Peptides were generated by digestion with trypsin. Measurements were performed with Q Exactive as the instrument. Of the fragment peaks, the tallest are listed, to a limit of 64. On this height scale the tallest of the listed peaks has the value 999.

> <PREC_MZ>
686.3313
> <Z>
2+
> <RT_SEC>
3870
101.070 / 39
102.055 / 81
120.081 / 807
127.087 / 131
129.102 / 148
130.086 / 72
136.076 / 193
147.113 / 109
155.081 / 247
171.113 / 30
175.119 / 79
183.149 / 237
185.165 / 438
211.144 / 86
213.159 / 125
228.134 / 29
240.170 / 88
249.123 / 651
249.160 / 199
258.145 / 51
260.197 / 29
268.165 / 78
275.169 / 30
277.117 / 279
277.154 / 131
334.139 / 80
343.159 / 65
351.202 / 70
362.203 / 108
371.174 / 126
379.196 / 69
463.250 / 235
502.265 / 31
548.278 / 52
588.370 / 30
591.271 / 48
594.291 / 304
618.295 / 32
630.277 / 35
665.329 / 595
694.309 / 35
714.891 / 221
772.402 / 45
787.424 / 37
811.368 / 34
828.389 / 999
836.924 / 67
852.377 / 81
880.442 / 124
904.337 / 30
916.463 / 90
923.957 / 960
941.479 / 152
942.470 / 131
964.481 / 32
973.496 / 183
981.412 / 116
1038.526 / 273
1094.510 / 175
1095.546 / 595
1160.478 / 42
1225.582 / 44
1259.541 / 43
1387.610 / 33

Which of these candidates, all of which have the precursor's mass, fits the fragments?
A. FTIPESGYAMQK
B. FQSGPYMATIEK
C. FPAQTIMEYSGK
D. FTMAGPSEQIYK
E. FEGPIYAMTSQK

Candidate E.

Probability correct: 99%
Explained peaks:
  147.113 y(1)
  275.169 y(2)
  362.203 y(3)
  463.250 y(4)
  594.291 y(5)
  665.329 y(6)
  828.389 y(7)
  941.479 y(8)
  1038.526 y(9)
  1095.546 y(10)
  548.278 y(10) 2+
  277.117 b(2)
  334.139 b(3)
  129.102 y(1)-H2O
  130.086 y(1)-NH3
  258.145 y(2)-NH3
  811.368 y(7)-NH3
  249.123 a(2)
  127.087 int(GP-CO)
  155.081 int(GP)
  183.149 int(PI-CO)
  211.144 int(PI)
  249.160 int(IY-CO)
  268.165 int(GPI)
  277.154 int(IY)
  101.070 Imm-Q
  102.055 Imm-E
  120.081 Imm-F
  136.076 Imm-Y